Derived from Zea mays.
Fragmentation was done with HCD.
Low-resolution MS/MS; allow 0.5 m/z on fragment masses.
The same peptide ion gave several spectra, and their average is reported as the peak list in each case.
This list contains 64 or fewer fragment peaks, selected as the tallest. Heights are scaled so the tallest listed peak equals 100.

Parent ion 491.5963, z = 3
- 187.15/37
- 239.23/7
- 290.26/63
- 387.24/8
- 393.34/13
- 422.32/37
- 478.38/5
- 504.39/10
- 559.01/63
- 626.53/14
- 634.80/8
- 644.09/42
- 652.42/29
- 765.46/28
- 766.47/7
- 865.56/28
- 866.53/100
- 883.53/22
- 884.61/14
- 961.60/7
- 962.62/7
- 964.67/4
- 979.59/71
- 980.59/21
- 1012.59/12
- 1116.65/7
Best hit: SVGLHLTLDDFQK (prob. 99%)
Modifications: none
Chemical formula: C66H105N17O21
Matched intensity: 68%
Bond coverage: 7 of 12
Peaks accounted for:
- 187.15/37 b2
- 239.23/7 unknown
- 290.26/63 unknown
- 387.24/8 unknown
- 393.34/13 unknown
- 422.32/37 y3
- 478.38/5 unknown
- 504.39/10 unknown
- 559.01/63 y9²⁺
- 626.53/14 unknown
- 634.80/8 unknown
- 644.09/42 y11²⁺
- 652.42/29 y5
- 765.46/28 y6
- 766.47/7 y6 13C
- 865.56/28 unknown
- 866.53/100 y7
- 883.53/22 unknown
- 884.61/14 unknown
- 961.60/7 y8-H2O
- 962.62/7 unknown
- 964.67/4 unknown
- 979.59/71 y8
- 980.59/21 y8 13C
- 1012.59/12 unknown
- 1116.65/7 y9